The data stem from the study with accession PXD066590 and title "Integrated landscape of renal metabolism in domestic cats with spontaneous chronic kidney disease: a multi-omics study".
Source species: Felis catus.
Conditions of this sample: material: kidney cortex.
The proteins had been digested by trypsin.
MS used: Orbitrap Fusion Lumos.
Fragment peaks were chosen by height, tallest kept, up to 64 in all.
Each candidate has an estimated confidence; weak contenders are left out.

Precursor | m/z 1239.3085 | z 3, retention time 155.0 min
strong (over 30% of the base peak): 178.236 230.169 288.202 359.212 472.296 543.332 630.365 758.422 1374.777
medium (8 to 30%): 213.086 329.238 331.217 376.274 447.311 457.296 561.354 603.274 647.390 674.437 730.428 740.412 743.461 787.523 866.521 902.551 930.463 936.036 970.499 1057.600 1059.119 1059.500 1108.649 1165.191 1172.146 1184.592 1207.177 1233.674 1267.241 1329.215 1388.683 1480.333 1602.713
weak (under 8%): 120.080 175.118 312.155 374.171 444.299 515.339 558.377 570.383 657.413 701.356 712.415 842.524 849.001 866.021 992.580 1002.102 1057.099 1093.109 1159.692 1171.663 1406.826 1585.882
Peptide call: (+229.16)-VQLSQGTRPGIPFLFLEALDEDEPGTANSDLR picked at isotope +1
Assignment confidence: 60%
Alternative assignments: (+229.16)-VQLSQ(+0.98)GTRPGIPFLFLEALDEDEPGTANSDLR (prob. 5%)
Deamidation and a 13C precursor both add about 1 Da.
Precursor neutral mass: 3714.904 Da (M+1 peak)
Fragment ions, taking the likeliest candidate: 175.118 y(1), 288.202 y(2), 930.463 y(9), 1059.500 y(10), 1602.713 y(15), 329.238 b(1), 457.296 b(2), 570.383 b(3), 657.413 b(4), 936.036 b(15)^2+, 992.580 b(16)^2+, 1057.099 b(17)^2+, 120.080 imm(F), 230.169 tag ion, 1057.600 b(17)^2+ M+1